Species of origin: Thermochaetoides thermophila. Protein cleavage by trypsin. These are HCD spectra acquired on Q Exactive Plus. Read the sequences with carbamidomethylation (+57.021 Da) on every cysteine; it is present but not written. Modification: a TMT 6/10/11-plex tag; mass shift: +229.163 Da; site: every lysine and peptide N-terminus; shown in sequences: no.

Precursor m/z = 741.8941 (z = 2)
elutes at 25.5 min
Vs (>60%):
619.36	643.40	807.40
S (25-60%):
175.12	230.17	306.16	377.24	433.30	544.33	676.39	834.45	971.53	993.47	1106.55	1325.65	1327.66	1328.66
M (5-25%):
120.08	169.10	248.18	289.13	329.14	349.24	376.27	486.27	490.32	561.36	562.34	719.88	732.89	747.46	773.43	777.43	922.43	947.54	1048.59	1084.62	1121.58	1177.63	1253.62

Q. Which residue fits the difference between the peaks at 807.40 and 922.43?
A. Delta = 115.03; match: aspartate (D) (residue mass 115.03).

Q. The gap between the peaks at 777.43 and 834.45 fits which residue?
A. The two peaks differ by 57.02; this matches glycine (G), residue mass 57.02.

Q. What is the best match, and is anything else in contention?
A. FIADTGITEMR
Estimated probability: 0.99

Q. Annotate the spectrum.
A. y7 (807.40), intact tag (230.17), b4 (676.39), y2 (306.16), b1 (377.24), b6 (834.45), y9 (993.47), y10 (1106.55), y1 (175.12), b7 (947.54), b9 (1177.63), b2 (490.32), imm F (120.08), y8 (922.43), a1 (349.24), precursor-H2O 2+ (732.89), y2-NH3 (289.13), b3 (561.36), b5 (777.43), b8 (1048.59)